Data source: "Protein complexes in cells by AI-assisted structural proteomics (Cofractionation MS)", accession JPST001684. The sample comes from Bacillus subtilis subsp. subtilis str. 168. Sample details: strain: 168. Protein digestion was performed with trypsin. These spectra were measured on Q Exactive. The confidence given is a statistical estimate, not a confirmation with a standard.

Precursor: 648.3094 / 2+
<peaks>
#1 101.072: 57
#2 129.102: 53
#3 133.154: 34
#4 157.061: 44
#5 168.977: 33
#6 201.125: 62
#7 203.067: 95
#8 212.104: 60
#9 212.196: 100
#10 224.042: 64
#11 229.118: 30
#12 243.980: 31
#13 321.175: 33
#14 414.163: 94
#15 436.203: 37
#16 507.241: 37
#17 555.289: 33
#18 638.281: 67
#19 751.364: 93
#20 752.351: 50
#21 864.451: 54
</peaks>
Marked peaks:
321.175 → y3 +SSK
436.203 → y4 +D
507.241 → y5 +A
638.281 → y6 +M
751.364 → y7 +L
864.451 → y8 +I
203.067 → b2 +SD
129.102 → y1-H2O
414.163 → b4-H2O
101.072 → imm. Q
Putative IDs: {"SDQTILMADSSK": "99%"}
Monoisotopic mass: 1294.6075 Da
Precursor error: -2.5 ppm
Backbone bonds with an ion: 7 of 11
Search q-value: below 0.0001
From protein: Uncharacterized HTH-type transcriptional regulator YulB (yulB, O05261)
Protein positions: 199-210
Protein's organism: Bacillus subtilis
Precursor neutral mass: 1294.604 Da
Stretches of unproven order: S1-D2, Q3-T4, S10-K12